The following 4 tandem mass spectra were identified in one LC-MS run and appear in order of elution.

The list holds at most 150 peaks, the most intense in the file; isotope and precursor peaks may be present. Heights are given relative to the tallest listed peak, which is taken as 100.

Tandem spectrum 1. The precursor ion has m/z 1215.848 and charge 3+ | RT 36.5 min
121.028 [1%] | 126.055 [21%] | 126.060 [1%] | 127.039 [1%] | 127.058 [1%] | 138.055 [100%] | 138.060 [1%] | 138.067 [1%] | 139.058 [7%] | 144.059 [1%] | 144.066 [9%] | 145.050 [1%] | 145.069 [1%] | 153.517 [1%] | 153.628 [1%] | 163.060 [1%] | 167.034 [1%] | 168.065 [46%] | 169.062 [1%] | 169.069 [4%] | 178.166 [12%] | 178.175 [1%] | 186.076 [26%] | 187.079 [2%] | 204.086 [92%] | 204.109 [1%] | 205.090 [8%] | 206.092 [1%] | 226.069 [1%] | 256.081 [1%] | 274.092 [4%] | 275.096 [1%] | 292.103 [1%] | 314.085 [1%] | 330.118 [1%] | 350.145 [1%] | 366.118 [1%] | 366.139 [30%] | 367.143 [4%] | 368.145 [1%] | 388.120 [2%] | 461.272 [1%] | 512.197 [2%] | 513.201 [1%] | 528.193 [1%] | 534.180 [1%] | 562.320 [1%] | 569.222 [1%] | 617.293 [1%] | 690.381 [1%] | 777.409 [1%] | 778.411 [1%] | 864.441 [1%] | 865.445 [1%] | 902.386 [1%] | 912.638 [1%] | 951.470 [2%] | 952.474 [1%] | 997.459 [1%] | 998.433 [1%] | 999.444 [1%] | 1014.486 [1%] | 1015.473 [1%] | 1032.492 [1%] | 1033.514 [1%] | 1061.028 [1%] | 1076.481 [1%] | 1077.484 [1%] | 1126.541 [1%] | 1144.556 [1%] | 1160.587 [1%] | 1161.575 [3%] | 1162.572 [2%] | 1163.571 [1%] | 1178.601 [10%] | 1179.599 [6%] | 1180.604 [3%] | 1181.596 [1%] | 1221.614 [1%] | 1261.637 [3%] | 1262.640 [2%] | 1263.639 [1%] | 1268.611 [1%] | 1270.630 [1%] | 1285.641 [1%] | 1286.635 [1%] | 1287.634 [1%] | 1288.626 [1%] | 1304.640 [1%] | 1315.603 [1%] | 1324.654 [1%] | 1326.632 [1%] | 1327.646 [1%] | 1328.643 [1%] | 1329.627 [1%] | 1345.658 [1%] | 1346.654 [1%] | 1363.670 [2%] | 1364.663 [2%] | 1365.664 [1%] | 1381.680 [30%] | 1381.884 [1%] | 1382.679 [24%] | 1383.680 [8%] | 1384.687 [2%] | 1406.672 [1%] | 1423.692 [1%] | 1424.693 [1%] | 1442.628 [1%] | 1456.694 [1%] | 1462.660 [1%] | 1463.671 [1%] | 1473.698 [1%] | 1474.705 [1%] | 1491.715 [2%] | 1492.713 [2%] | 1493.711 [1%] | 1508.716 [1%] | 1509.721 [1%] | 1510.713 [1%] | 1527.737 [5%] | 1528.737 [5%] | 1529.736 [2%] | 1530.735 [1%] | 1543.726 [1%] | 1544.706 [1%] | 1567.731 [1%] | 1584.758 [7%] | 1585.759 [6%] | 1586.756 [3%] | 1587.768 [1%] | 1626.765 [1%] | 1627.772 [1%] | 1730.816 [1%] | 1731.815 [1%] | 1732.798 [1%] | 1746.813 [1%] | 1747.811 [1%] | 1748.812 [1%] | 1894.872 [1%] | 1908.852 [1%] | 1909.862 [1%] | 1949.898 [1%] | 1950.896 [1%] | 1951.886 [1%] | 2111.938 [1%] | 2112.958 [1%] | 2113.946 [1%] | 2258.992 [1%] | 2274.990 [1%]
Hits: {"LNSSSQTNSLK plus an N-glycan near 2467 Da; its composition is open": "probable, 90%"}
Identified fragments:
- y_5, 562.32
- y_7, 777.41
- y_9, 951.47
- ox HexNAc fragment, 138.06
- ox HexNAc fragment, 144.07
- ox HexNAc-2H2O, 168.07
- ox HexNAc-H2O, 186.08
- ox HexNAc, 204.09
- ox HexHexNAc, 366.14
- ox HexHexNAcFuc, 512.20
- Y0, 1178.60
- Y1, 1381.68
- Y1+Fuc, 1527.74
- Y2, 1584.76
- Y2+Fuc, 1730.82
- Y4, 1908.85
- ox HexNAc fragment M+1, 139.06
- ox HexNAc fragment M+1, 145.07
- ox HexNAc-2H2O M+1, 169.07
- ox HexNAc-H2O M+1, 187.08
- ox HexNAc M+1, 205.09
- ox HexNAc M+2, 206.09
- ox HexHexNAc M+1, 367.14
- ox HexHexNAc M+2, 368.15
- ox HexHexNAcFuc M+1, 513.20
- y_7 M+1, 778.41
- y_9 M+1, 952.47
- Y0 M+1, 1179.60
- Y0 M+2, 1180.60
- Y1 M+1, 1382.68
- Y1 M+2, 1383.68
- Y1 M+3, 1384.69
- Y1+Fuc M+1, 1528.74
- Y1+Fuc M+2, 1529.74
- Y1+Fuc M+3, 1530.74
- Y2 M+1, 1585.76
- Y2 M+2, 1586.76
- Y2 M+3, 1587.77
- Y2+Fuc M+1, 1731.82
- Y4 M+1, 1909.86

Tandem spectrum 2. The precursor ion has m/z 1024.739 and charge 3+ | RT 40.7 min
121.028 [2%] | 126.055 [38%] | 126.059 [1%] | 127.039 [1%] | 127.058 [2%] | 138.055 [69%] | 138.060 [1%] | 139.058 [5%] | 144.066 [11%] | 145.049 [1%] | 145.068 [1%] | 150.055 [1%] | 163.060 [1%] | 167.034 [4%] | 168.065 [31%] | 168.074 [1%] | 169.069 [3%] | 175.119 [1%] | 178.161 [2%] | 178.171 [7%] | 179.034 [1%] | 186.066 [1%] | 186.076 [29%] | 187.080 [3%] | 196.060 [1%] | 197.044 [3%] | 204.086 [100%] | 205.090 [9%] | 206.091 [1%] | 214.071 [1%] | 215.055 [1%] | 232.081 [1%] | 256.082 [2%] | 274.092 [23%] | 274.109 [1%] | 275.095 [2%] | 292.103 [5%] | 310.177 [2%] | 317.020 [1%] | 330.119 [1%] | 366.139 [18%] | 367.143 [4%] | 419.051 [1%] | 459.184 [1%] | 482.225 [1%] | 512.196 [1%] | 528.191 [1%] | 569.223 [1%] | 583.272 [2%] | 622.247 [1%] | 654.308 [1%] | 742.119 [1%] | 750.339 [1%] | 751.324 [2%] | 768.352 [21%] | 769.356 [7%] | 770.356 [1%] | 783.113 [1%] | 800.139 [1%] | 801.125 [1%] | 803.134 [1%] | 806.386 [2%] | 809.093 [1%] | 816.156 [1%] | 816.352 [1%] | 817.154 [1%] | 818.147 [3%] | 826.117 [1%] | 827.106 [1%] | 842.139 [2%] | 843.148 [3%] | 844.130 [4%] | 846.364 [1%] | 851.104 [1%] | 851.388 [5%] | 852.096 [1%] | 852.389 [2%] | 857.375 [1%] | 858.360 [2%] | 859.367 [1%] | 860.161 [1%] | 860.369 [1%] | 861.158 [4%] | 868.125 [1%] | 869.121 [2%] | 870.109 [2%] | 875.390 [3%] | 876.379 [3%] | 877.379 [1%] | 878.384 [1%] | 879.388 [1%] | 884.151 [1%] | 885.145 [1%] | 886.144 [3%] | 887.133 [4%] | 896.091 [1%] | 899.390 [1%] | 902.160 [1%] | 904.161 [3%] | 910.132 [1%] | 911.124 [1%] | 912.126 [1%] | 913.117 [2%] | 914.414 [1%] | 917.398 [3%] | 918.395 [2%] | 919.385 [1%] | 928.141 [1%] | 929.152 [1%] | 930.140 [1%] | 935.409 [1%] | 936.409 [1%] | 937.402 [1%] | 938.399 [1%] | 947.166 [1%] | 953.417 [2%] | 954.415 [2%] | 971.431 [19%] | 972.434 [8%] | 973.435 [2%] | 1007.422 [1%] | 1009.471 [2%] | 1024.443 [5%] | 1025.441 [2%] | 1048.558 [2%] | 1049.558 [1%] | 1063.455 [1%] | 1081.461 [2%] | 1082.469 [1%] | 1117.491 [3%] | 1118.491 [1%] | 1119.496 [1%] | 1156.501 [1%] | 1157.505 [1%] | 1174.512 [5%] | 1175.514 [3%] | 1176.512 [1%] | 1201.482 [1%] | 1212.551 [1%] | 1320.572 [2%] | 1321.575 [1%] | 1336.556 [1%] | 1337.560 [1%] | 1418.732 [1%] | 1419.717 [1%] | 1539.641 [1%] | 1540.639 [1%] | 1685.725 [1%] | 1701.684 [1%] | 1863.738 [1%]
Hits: {"N[+2303.8409]ATGDYK": "probable, 90%"}
Identified fragments:
- y_2, 310.18
- y_4, 482.23
- y_5, 583.27
- y_6, 654.31
- b_5, 459.18
- b_6, 622.25
- ox HexNAc fragment, 138.06
- ox HexNAc fragment, 144.07
- ox HexNAc-2H2O, 168.07
- ox HexNAc-H2O, 186.08
- ox HexNAc, 204.09
- ox NeuAc-H2O, 274.09
- ox NeuAc, 292.10
- ox HexHexNAc, 366.14
- Y0, 768.35
- Y1, 971.43
- Y1+Fuc, 1117.49
- Y2, 1174.51
- Y2+Fuc, 1320.57
- Y3, 1336.56
- ox HexNAc fragment M+1, 139.06
- ox HexNAc fragment M+1, 145.07
- ox HexNAc-2H2O M+1, 169.07
- ox HexNAc-H2O M+1, 187.08
- ox HexNAc M+1, 205.09
- ox HexNAc M+2, 206.09
- ox NeuAc-H2O M+1, 275.10
- ox HexHexNAc M+1, 367.14
- Y0 M+1, 769.36
- Y0 M+2, 770.36
- Y1 M+1, 972.43
- Y1 M+2, 973.44
- Y1+Fuc M+1, 1118.49
- Y1+Fuc M+2, 1119.50
- Y2 M+1, 1175.51
- Y2 M+2, 1176.51
- Y2+Fuc M+1, 1321.58
- Y3 M+1, 1337.56

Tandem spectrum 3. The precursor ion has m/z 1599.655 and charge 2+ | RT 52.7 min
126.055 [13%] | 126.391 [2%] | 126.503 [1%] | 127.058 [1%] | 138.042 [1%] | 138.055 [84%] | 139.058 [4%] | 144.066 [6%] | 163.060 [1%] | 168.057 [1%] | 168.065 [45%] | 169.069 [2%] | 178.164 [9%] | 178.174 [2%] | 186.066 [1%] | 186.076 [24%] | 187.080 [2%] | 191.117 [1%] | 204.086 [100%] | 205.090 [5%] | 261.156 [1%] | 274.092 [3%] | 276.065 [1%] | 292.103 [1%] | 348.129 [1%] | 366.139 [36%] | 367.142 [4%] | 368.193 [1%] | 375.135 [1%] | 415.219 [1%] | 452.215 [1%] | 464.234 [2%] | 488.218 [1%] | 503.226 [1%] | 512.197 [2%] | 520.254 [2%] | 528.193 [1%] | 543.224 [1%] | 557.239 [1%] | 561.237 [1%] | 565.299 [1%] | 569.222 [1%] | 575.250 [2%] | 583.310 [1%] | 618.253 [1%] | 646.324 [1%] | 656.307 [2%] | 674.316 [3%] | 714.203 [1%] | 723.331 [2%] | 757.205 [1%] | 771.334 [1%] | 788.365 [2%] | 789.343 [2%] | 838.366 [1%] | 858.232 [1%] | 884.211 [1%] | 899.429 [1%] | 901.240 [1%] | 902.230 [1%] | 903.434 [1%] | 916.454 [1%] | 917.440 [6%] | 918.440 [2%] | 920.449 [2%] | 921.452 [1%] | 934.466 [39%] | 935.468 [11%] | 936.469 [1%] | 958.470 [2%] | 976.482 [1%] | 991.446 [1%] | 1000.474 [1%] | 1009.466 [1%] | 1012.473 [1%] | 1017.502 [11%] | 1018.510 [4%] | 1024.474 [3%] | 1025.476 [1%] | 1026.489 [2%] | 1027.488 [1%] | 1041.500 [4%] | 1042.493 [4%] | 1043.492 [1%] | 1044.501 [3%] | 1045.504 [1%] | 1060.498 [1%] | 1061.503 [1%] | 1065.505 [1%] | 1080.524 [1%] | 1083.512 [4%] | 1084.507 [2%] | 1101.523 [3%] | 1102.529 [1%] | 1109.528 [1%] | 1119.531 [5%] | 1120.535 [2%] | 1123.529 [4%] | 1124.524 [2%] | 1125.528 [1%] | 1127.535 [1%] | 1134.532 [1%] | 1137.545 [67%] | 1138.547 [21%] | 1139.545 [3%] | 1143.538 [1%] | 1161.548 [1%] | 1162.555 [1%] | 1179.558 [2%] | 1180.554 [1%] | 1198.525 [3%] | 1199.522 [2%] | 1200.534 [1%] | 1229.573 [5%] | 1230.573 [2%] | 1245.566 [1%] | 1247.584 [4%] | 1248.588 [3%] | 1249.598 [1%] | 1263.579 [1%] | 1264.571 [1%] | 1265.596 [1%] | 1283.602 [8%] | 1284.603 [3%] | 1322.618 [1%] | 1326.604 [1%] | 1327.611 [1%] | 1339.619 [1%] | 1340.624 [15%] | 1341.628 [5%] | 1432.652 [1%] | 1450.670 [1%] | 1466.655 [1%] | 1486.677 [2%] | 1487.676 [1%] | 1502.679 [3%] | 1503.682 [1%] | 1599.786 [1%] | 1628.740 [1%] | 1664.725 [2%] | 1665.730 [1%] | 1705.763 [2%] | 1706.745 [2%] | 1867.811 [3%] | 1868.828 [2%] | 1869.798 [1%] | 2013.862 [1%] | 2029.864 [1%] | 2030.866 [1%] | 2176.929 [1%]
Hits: {"LSVDC[+57.0215]VNK with an N-glycan of about 2264 Da, composition not settled": "probable, 90%"}
Identified fragments:
- y_2, 261.16
- y_4, 520.25
- b_4, 415.22
- b_5, 575.25
- b_6, 674.32
- b_7, 788.37
- b_5-H2O, 557.24
- b_6-H2O, 656.31
- b_7-NH3, 771.33
- a_6, 646.32
- ox HexNAc fragment, 138.06
- ox HexNAc fragment, 144.07
- ox HexNAc-2H2O, 168.07
- ox HexNAc-H2O, 186.08
- ox HexNAc, 204.09
- ox HexHexNAc, 366.14
- ox HexHexNAcFuc, 512.20
- ox Hex2HexNAc, 528.19
- Y0, 934.47
- Y1, 1137.55
- Y1+Fuc, 1283.60
- Y2, 1340.62
- Y2+Fuc, 1486.68
- Y3, 1502.68
- Y4, 1664.73
- DC[+57.0215] internal, 276.07
- VDC[+57.0215] internal, 375.14
- ox HexNAc fragment M+1, 139.06
- ox HexNAc-2H2O M+1, 169.07
- ox HexNAc-H2O M+1, 187.08
- ox HexNAc M+1, 205.09
- ox HexHexNAc M+1, 367.14
- Y0 M+1, 935.47
- Y0 M+2, 936.47
- Y1 M+1, 1138.55
- Y1 M+2, 1139.55
- Y1+Fuc M+1, 1284.60
- Y2 M+1, 1341.63
- Y2+Fuc M+1, 1487.68
- Y3 M+1, 1503.68
- Y4 M+1, 1665.73

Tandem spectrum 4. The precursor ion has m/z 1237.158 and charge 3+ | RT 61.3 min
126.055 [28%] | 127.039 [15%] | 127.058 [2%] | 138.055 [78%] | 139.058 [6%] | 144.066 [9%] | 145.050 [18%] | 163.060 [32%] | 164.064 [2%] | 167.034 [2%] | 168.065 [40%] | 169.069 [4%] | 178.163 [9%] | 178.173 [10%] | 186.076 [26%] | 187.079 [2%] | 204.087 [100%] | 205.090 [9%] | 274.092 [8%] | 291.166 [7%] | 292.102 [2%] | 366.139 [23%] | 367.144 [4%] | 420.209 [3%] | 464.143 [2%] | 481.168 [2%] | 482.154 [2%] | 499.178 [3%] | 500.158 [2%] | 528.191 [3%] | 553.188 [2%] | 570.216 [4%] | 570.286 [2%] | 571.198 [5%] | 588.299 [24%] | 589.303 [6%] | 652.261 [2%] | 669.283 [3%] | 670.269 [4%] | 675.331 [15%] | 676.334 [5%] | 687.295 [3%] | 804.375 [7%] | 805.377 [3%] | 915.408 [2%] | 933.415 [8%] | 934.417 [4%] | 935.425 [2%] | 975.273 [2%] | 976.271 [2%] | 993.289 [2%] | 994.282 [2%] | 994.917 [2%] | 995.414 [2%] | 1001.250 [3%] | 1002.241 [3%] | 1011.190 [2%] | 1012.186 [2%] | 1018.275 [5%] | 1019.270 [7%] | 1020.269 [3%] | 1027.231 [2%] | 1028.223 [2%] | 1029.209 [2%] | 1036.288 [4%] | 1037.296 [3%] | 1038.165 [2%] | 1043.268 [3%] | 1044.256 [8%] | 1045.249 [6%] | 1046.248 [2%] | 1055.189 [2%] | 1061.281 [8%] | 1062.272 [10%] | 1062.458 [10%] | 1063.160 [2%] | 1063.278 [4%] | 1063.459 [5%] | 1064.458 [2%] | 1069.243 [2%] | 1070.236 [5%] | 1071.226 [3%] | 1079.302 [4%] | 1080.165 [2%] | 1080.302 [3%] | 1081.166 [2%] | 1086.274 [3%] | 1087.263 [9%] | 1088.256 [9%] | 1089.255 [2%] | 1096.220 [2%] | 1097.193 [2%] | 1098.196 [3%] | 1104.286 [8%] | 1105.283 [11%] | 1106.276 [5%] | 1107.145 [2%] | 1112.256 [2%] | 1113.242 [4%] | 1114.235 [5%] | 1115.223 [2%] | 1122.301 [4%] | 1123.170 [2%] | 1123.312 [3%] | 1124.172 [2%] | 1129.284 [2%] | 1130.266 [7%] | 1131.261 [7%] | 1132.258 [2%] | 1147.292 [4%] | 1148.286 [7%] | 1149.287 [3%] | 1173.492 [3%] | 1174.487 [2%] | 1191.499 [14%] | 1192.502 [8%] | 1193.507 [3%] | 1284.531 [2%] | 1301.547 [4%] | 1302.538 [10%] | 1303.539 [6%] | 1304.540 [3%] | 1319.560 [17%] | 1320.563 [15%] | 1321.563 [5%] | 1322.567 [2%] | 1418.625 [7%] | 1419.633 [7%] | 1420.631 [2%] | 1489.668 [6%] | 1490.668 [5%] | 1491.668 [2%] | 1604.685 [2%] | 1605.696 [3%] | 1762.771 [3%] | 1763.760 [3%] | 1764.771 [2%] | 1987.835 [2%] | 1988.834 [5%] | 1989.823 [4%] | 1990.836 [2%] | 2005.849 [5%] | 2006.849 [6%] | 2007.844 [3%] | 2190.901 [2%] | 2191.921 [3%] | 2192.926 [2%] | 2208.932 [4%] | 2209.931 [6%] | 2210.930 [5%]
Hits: {"ENGTDAVQEEEESPAEGSK plus an N-glycan near 1703 Da; its composition is open, taking the precursor as the M+1 isotope peak": "probable, 90%"}
Identified fragments:
- y_3, 291.17
- y_4, 420.21
- y_6, 588.30
- y_7, 675.33
- y_8, 804.38
- y_9, 933.42
- y_10, 1062.46
- y_11, 1191.50
- y_12, 1319.56
- y_13, 1418.63
- y_14, 1489.67
- y_15, 1604.69
- y_17, 1762.77
- b_7, 687.30
- y_6-H2O, 570.29
- y_9-H2O, 915.41
- y_11-H2O, 1173.49
- y_12-H2O, 1301.55
- y_12-NH3, 1302.54
- b_5-H2O, 499.18
- b_5-NH3, 500.16
- b_6-H2O, 570.22
- b_6-NH3, 571.20
- b_7-H2O, 669.28
- b_7-NH3, 670.27
- ox HexNAc fragment, 138.06
- ox HexNAc fragment, 144.07
- ox HexNAc-2H2O, 168.07
- ox HexNAc-H2O, 186.08
- ox HexNAc, 204.09
- ox HexHexNAc, 366.14
- ox Hex2HexNAc, 528.19
- Y0, 2005.85
- Y1, 2208.93
- ox HexNAc fragment M+1, 139.06
- ox HexNAc-2H2O M+1, 169.07
- ox HexNAc-H2O M+1, 187.08
- ox HexNAc M+1, 205.09
- ox HexHexNAc M+1, 367.14
- y_6 M+1, 589.30
- y_7 M+1, 676.33
- y_8 M+1, 805.38
- y_9 M+1, 934.42
- y_9 M+2, 935.43
- y_10 M+1, 1063.46
- y_10 M+2, 1064.46
- y_11-H2O M+1, 1174.49
- y_11 M+1, 1192.50
- y_11 M+2, 1193.51
- y_12-NH3 M+1, 1303.54
- y_12-NH3 M+2, 1304.54
- y_12 M+1, 1320.56
- y_12 M+2, 1321.56
- y_12 M+3, 1322.57
- y_13 M+1, 1419.63
- y_13 M+2, 1420.63
- y_14 M+1, 1490.67
- y_14 M+2, 1491.67
- y_15 M+1, 1605.70
- y_17 M+1, 1763.76
- y_17 M+2, 1764.77
- Y0 M+1, 2006.85
- Y0 M+2, 2007.84
- Y1 M+1, 2209.93
- Y1 M+2, 2210.93

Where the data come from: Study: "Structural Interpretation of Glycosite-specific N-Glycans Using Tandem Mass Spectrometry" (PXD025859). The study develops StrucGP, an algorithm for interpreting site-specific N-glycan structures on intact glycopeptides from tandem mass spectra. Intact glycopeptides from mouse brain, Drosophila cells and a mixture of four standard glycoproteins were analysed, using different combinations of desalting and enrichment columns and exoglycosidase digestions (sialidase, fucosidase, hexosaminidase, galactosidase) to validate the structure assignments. Protein cleavage by trypsin. Recorded with HCD fragmentation (instrument: Orbitrap Fusion Lumos).